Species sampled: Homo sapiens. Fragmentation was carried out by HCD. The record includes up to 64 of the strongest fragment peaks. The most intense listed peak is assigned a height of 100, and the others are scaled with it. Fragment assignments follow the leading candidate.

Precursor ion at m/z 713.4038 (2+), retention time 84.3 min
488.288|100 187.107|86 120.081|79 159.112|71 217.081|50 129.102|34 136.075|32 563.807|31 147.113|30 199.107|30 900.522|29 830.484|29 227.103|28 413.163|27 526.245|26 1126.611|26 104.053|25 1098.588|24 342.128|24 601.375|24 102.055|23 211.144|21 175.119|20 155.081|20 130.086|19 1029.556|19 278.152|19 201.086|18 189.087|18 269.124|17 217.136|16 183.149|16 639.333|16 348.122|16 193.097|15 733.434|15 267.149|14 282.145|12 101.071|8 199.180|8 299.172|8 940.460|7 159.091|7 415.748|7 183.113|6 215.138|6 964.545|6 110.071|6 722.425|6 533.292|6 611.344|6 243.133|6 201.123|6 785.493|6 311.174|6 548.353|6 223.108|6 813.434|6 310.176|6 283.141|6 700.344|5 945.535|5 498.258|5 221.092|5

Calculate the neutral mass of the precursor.
1424.793 Da, where the mass equals 2 times (m/z − 1.00728).

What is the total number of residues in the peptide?
13 residues.

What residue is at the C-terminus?
K (lysine).

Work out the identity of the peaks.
{"147.11": "y_1", "278.15": "y_2", "488.29": "y_4", "601.38": "y_5", "785.49": "y_7", "900.52": "y_8", "1029.56": "y_9", "1126.61": "y_10", "563.81": "y_10++", "187.11": "b_2", "129.10": "y_1-H2O", "130.09": "y_1-NH3", "611.34": "y_11-H2O++", "159.11": "a_2", "342.13": "internal PED", "413.16": "internal PEDA", "526.25": "internal PEDAI", "639.33": "internal PEDAIL", "102.06": "E immonium", "104.05": "M immonium"}

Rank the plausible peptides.
SVLPEDAILPLMK, 99%

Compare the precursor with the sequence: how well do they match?
Using the theoretical m/z of 713.4047, one obtains an error of -1.3 ppm.

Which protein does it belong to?
Protein unc-13 homolog D (UNC13D, Q70J99), residues 784 to 796.

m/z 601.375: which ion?
m/z 601.375 is due to y_5, that is, the last 5 residues (LPLMK), charge 1+.